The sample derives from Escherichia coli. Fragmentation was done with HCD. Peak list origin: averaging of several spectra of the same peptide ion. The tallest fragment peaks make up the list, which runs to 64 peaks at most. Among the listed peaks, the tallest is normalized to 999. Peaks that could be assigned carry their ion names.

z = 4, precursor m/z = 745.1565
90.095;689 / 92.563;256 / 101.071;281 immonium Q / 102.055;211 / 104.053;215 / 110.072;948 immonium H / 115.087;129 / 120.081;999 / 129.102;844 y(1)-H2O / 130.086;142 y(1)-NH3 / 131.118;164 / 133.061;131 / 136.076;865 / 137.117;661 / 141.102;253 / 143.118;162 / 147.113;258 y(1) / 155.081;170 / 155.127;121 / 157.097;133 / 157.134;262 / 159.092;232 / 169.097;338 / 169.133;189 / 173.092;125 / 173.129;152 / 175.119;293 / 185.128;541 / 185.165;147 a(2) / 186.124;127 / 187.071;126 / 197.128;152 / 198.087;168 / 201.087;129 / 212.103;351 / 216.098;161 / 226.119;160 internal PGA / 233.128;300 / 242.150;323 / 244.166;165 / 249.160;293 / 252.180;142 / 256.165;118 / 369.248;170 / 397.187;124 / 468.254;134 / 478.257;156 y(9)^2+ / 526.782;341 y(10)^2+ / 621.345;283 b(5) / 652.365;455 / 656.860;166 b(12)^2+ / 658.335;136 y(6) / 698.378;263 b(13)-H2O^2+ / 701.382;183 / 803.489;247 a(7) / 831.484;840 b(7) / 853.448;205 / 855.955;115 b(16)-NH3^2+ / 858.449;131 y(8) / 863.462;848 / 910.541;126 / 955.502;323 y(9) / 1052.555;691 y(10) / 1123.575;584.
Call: LVHRDPLPGAQQTVNTVVPPSLSAHCLK
P(correct): 0.90
Modified residues: none
Monoisotopic mass: 2976.5967 Da
From protein: Magnesium-transporting ATPase, P-type 1 (mgtA, P0ABB8)
Residues: 17-44
Order taken from the database: L1-D5, P6-L7, P8-Q12, T13-V18, S21-L22, S23-L27